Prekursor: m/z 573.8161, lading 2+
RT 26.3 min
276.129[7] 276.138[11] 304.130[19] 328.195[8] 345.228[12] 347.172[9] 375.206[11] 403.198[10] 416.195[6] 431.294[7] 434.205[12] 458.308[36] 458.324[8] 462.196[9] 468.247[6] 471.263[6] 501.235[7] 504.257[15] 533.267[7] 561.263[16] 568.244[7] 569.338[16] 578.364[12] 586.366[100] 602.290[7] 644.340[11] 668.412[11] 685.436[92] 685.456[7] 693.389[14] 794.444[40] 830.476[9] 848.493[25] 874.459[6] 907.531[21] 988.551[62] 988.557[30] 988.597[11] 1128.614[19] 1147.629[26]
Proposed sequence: SAGT(-18.01)YVQIVAR
Match confidence: 75%
Alternative assignments: S(-18.01)AGTYVQIVAR, probability 10%; anything else, probability 15%
The fragments leave the site open.
Organism: Escherichia coli | Measured neutral mass: 1145.618 Da
Peak labels, taking the likeliest candidate:
y3+	345.228
y4+	458.308
y5+	586.366
y6+	685.436
y7+	848.493
y9+	988.557
b5+	462.196
b6+	561.263
y3-NH3+	328.195
y5-NH3+	569.338
y6-NH3+	668.412
a5+	434.205
internal-GT(-18.01)Y	304.130
internal-GT(-18.01)YV	403.198

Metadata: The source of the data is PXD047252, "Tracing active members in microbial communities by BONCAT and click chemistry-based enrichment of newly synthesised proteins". Species listed for the study: Saccharomyces cerevisiae and Escherichia coli str. K-12 substr. W3110. Sample conditions: extract: newly synthesised protein eluate (amino acid-blocked streptavidin beads). Digest: trypsin. The spectra were recorded on Bruker Daltonics timsTOF series.